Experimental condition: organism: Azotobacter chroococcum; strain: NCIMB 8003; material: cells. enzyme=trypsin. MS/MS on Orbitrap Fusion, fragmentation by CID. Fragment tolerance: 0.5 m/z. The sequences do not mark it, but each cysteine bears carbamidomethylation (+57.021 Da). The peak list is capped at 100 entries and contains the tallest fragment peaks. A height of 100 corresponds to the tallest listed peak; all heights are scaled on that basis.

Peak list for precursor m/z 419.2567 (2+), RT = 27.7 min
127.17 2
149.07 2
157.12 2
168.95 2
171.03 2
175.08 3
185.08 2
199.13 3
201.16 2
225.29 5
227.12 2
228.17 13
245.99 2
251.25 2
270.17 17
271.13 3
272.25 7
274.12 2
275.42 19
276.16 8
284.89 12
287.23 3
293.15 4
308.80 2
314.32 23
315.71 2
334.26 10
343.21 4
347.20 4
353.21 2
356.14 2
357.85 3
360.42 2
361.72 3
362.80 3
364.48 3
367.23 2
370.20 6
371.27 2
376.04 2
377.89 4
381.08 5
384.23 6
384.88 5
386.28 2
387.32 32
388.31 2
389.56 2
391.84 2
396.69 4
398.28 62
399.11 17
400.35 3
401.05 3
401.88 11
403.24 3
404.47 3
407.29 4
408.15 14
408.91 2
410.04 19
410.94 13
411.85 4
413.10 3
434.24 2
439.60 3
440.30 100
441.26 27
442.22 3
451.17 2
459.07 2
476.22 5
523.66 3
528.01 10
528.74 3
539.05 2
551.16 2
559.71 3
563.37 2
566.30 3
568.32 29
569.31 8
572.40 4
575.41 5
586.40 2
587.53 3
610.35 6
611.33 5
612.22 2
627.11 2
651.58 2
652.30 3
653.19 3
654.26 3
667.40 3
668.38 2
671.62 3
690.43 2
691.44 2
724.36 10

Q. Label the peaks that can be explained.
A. 175.08 y1 +R, 272.25 y2 +P, 343.21 y3 +A, 440.30 y4 +P, 568.32 y5 +Q, 284.89 y5²⁺, 667.40 y6 +V, 334.26 y6²⁺, 724.36 y7 +G, 270.17 b3 +LGV, 398.28 b4 +Q, 566.30 b6 +PA, 399.11 b4 iso1, 441.26 y4 iso1, 569.31 y5 iso1

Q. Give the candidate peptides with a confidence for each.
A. LGVQPAPR, probability 99%

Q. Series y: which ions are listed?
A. y1, y2, y3, y4, y5, y6 and y7.

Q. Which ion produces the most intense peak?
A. At m/z 440.30: y4, corresponding to the last 4 residues (PAPR), charge 1+.

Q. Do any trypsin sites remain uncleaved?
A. None.

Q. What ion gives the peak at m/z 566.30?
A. The identity of the m/z 566.30 peak is b6: the first 6 residues (LGVQPA), charge 1+.